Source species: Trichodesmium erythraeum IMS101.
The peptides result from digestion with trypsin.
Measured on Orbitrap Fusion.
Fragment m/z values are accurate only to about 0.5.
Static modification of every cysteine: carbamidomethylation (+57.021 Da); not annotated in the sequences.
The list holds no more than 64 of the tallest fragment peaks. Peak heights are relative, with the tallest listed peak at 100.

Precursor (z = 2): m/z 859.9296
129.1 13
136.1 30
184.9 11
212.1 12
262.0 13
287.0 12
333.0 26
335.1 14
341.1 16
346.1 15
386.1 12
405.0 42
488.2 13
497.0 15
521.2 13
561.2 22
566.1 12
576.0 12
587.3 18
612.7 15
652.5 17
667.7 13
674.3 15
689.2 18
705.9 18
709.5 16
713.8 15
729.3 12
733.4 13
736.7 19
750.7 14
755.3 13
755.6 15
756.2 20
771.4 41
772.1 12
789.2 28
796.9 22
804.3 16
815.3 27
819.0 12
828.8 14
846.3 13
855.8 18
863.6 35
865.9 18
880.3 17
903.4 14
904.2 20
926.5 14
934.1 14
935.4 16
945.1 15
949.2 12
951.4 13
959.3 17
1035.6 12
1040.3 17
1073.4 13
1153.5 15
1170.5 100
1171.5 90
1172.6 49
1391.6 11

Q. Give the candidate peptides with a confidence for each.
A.
1. VDNGYPNVWIVEGTR (0.99)

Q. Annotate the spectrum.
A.
333.0 y3+
561.2 y5+
674.3 y6+
959.3 y8+
1073.4 y9+
1170.5 y10+
386.1 b4+
1153.5 y10-NH3+
521.2 a5+
136.1 imm Y
1171.5 y10+ isotope

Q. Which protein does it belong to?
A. Methyltransferase type 11 domain-containing protein (Tery_1495, Q115P2), residues 178 to 192.

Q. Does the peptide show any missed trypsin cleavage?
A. Missed cleavages: none.